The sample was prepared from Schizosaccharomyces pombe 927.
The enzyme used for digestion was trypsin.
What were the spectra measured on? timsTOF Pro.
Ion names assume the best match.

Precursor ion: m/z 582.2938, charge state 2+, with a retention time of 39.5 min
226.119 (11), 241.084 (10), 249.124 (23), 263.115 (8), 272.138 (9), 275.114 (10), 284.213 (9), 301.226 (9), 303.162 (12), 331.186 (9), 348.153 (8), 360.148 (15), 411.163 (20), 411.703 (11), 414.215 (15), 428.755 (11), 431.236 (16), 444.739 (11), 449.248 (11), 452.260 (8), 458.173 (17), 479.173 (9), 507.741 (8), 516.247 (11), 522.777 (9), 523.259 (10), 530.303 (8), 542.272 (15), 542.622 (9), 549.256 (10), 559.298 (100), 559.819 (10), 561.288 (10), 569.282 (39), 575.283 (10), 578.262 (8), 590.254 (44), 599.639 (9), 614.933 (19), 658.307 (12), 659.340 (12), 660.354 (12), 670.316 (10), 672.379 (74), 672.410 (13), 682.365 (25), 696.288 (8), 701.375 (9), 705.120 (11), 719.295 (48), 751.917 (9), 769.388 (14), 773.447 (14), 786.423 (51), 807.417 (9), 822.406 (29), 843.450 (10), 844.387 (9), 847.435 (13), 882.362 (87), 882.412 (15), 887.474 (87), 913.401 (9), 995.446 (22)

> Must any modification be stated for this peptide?
Modifications to report: none.

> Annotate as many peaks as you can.
431.236: y3+
559.298: y4+
672.379: y5+
786.423: y6+
887.474: y7+
414.215: y3-NH3+
542.272: y4-NH3+
844.387: b7-NH3+
249.124: a2+

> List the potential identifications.
EFTNLQQQR
P(correct): 0.99
Alternatives: n/a
Apparently also in the isolation window: AVIYEADNDR (2+, m/z 583.28): y5+ 590.254, y6+ 719.295, y7+ 882.362, y8+ 995.446